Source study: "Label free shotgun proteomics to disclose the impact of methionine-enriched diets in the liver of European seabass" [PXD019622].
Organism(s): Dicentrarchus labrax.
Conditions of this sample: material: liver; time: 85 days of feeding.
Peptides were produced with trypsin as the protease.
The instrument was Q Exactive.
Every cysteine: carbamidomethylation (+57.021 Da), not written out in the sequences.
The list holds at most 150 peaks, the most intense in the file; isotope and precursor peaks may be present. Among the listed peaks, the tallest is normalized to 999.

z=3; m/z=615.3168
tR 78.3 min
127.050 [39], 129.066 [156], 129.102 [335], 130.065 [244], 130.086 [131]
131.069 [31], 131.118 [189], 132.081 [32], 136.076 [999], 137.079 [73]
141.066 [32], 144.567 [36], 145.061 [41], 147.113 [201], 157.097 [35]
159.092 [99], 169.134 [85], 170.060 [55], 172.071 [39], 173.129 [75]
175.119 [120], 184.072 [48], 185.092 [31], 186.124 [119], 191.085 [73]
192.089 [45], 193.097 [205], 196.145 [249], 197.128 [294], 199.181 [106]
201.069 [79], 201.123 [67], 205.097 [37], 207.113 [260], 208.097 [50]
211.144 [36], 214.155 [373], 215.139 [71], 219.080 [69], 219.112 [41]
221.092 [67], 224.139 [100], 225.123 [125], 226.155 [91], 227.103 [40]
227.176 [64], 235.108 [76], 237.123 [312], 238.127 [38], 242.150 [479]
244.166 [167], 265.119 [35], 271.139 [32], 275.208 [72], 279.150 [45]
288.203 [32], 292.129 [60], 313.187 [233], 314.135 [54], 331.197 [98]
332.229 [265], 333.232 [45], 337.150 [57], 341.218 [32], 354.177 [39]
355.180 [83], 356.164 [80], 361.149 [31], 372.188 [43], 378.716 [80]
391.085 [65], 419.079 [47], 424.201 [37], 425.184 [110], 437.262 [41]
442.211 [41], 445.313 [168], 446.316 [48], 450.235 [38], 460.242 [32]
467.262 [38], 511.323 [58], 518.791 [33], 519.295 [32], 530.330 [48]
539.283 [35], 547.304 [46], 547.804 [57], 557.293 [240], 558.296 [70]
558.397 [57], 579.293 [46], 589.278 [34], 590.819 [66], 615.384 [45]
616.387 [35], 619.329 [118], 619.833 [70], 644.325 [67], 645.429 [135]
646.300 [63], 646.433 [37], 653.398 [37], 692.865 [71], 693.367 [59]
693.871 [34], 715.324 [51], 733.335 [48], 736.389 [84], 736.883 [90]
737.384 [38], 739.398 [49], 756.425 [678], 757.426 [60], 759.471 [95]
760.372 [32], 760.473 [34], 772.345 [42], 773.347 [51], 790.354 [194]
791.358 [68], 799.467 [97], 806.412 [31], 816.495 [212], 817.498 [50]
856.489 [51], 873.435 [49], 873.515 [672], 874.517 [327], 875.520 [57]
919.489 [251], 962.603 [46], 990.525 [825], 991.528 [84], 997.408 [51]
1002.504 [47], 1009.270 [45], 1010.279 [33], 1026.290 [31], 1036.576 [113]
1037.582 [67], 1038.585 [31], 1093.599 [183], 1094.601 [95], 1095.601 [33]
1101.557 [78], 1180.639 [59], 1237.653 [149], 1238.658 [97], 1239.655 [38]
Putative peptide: QIMSFGSGYGGNSLLGKK (confidence 0.99)
Elemental formula: C81H130N22O25S
Calculated mass: 1842.9298 Da
Precursor error: -0.7 ppm
Backbone bonds with an ion: 15 of 17
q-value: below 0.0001
Protein match: phosphoenolpyruvate carboxykinase (GTP) (pck2, A0A8C4DW15)
Organism: Dicentrarchus labrax
Observed mass: 1842.929 Da
Order not shown by the fragments: Q1-I2, M3-S4
Peak labels:
mz,ion
127.050,internal GS-H2O
129.102,y1-H2O+
130.086,y1-NH3+
136.076,immonium Y
137.079,immonium Y M+1
145.061,internal GS
147.113,y1+
172.071,internal GN
173.129,internal SL-CO
186.124,internal GK
191.085,internal MS-CO
193.097,internal GY-CO
199.181,internal LL-CO
201.069,internal MS-H2O
201.123,internal SL
205.097,internal FG
207.113,internal SF-CO
214.155,a2+
219.080,internal MS
221.092,internal GY
224.139,b2-H2O+
225.123,b2-NH3+
227.176,internal LL
235.108,internal SF
242.150,b2+
275.208,y2+
292.129,internal SFG
332.229,y3+
333.232,y3+ M+1
355.180,b3-H2O+
356.164,b3-NH3+
372.188,internal GNSL
437.262,y9++
442.211,b4-H2O+
445.313,y4+
446.316,y4+ M+1
518.791,y10++
519.295,y10++ M+1
547.304,y11++
547.804,y11++ M+1
558.397,y5+
589.278,b5-H2O+
590.819,y12++
619.329,y13++
619.833,y13++ M+1
645.429,y6+
646.300,b6-H2O+
646.433,y6+ M+1
692.865,y14++
693.367,y14++ M+1
693.871,y14++ M+2
733.335,b7-H2O+
759.471,y7+
760.473,y7+ M+1
790.354,b8-H2O+
791.358,b8-H2O+ M+1
799.467,y8-NH3+
816.495,y8+
817.498,y8+ M+1
856.489,y9-NH3+
873.515,y9+
874.517,y9+ M+1
875.520,y9+ M+2
1036.576,y10+
1037.582,y10+ M+1
1038.585,y10+ M+2
1093.599,y11+
1094.601,y11+ M+1
1095.601,y11+ M+2
1180.639,y12+
1237.653,y13+
1238.658,y13+ M+1
1239.655,y13+ M+2